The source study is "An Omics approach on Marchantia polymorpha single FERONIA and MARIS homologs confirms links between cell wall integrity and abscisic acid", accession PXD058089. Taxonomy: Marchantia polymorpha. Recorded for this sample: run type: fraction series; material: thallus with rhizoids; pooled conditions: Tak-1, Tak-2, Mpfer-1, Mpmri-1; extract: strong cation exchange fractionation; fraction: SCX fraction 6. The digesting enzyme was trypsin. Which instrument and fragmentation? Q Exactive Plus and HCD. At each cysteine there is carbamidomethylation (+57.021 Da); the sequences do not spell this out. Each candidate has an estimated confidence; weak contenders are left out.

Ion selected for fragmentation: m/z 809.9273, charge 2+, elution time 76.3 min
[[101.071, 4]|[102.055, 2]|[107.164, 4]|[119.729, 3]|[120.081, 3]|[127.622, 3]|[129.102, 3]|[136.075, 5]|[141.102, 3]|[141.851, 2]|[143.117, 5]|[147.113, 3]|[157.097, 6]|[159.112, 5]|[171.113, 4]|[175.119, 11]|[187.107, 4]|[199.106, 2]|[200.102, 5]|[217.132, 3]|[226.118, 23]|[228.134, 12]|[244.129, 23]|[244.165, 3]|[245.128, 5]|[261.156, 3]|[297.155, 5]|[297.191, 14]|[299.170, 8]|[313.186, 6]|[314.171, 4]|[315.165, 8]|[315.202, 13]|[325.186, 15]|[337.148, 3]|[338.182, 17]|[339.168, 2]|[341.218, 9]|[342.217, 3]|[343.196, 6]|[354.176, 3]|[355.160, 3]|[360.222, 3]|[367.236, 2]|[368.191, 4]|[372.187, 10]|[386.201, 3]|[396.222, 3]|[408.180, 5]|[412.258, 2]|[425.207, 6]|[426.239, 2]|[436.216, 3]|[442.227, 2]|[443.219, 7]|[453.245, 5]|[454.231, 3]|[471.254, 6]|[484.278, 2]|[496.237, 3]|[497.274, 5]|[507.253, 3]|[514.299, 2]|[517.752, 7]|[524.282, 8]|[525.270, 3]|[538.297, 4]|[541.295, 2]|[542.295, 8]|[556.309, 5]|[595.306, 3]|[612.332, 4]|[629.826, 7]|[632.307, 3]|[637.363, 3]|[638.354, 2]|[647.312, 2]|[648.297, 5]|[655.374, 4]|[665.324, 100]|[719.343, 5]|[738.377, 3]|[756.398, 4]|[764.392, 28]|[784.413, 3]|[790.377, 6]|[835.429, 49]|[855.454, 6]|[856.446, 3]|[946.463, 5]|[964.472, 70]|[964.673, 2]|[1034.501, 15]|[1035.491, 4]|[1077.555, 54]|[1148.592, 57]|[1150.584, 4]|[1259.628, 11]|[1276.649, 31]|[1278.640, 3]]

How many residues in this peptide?
Peptide length = 15 residues.

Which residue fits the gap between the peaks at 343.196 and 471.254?
Measured gap 128.058 versus residue mass 128.059: a match to glutamine (Q).

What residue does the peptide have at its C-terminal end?
Residue: arginine (R).

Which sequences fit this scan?
VGSVQALEAVPTEYR
Reliability: confident

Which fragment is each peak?
101.071,imm(Q)
102.055,imm(E)
129.102,a2
136.075,imm(Y)
143.117,int(AV-CO)
157.097,b2
159.112,int(SV-CO)
171.113,int(AV)
175.119,y1
187.107,int(SV)
199.106,int(PT)
200.102,int(QA)
226.118,b3-H2O
228.134,int(VQ)
244.129,b3
297.155,int(SVQ-H2O)
299.170,int(VQA)
313.186,int(QAL)
314.171,int(ALE)
315.165,int(SVQ)
315.202,a4
325.186,b4-H2O
338.182,y2
343.196,b4
372.187,int(GSVQ)
386.201,int(SVQA)
442.227,int(QALE)
453.245,b5-H2O
454.231,b5-NH3
471.254,b5
514.299,a6
524.282,b6-H2O
525.270,b6-NH3
542.295,b6
629.826,y11-H2O++
637.363,b7-H2O
638.354,b7-NH3
647.312,y5-H2O
648.297,y5-NH3
655.374,b7
665.324,y5
764.392,y6
784.413,b8
835.429,y7
855.454,b9
946.463,y8-H2O
964.472,y8
1077.555,y9
1148.592,y10
1259.628,y11-NH3
1276.649,y11

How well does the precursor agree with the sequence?
The calculated m/z equals 809.9254; accordingly, the error equals +2.4 ppm.

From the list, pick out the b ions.
b2, b3, b4, b5, b6, b7, b8 and b9.

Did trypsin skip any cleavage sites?
None.

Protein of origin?
Uncharacterized protein (Mp_7g07310, A0AAF6BX17), residues 138 to 152 (other genes whose proteins hold it: 1).